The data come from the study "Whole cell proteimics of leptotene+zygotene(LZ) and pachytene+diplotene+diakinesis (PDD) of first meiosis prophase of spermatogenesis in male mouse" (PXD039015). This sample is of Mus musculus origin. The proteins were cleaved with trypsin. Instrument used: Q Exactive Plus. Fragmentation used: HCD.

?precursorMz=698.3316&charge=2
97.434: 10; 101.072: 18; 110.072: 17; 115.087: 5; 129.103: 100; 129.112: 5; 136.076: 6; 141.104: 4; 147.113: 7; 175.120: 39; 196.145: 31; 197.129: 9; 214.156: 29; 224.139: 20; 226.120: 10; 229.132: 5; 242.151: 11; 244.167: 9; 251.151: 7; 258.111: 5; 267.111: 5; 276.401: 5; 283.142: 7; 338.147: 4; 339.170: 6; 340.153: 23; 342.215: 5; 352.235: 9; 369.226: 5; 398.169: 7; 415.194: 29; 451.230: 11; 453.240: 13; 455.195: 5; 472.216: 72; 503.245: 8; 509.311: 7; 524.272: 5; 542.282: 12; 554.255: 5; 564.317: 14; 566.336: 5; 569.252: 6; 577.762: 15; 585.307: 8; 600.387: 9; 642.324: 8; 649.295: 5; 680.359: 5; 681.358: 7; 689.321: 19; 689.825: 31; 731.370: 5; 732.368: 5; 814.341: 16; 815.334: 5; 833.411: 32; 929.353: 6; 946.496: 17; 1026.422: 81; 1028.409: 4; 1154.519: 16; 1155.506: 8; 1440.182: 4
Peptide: QIKPDMESYER, probability 0.90
Formula: C59H94N16O21S
Monoisotopic mass: 1394.6500 Da
Precursor mass error: -1.0 ppm
Explained intensity: 37%
Protein match: Pre-mRNA-splicing factor SYF2 (Syf2, Q9D198)
Residues: 140-150
Labelled peaks:
175.12  y1
554.26  y4
814.34  y6
1026.42  y8
1154.52  y9
577.76  y9++
242.15  b2
569.25  y9-NH3++
224.14  b2-H2O
352.24  b3-H2O
564.32  b5-H2O
101.07  a1
214.16  a2
689.32  precursor-H2O++
689.83  precursor-NH3++
129.11  imm R
136.08  imm Y